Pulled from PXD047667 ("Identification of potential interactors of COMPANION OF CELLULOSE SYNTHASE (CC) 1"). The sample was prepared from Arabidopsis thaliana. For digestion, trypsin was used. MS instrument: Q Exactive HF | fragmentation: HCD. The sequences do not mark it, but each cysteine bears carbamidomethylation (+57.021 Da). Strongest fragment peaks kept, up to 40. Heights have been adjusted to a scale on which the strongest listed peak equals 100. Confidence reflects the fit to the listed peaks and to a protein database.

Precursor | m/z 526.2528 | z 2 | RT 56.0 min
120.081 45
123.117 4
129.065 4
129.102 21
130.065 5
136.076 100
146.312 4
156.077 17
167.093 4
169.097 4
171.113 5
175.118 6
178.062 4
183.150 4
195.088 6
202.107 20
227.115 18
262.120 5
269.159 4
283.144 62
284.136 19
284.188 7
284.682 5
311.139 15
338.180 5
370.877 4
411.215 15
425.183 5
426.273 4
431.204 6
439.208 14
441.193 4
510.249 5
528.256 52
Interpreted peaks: imm(F) = 120.081, imm(Y) = 136.076, int(GH-CO) = 167.093, int(GH) = 195.088, y2 = 227.115, int(FN) = 262.120, a2 = 283.144, y3 = 284.136, b2 = 311.139, b3 = 425.183, y4 = 431.204, int(PFGH) = 439.208, y5 = 528.256
Peptide call: YFNVPFGHA, 99%
Modifications: none
Chemical formula: C52H66N12O12
Monoisotopic mass: 1050.4923 Da
Precursor mass error: -1.2 ppm
Cleavages seen: 6 of 8
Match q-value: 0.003
Protein: F17A17.37 protein (ATHA2-1, Q9SFB1)
Location: 246-254
Taxon: Arabidopsis thaliana
Residues whose order the peaks leave open: Y1-F2, H8-A9